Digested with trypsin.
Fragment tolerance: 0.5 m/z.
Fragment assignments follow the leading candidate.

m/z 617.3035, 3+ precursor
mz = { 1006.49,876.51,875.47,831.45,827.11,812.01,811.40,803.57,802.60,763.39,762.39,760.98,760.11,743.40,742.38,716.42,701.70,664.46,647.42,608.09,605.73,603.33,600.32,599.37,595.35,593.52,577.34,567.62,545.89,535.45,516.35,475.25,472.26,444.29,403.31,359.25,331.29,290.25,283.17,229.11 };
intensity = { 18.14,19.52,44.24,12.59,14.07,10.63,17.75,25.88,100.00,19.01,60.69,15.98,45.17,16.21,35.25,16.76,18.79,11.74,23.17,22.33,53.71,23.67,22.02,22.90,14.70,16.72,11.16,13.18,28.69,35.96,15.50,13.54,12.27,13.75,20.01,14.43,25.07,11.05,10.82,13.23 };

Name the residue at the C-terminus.
That is lysine (K).

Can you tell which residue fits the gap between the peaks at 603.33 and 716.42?
The peaks are 113.09 apart, matching leucine or isoleucine (L/I) with residue mass 113.08.

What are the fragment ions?
595.35 = y5, 742.38 = y6, 1006.49 = y8, 811.40 = y13(2+), 229.11 = b2, 603.33 = b5, 716.42 = b6, 577.34 = y5-H2O, 802.60 = y13-H2O(2+), 545.89 = b9-H2O(2+), 743.40 = y6 13C

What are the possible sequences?
- IDPNYLQTYFGYVEK (0.99)

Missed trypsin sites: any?
No site was missed.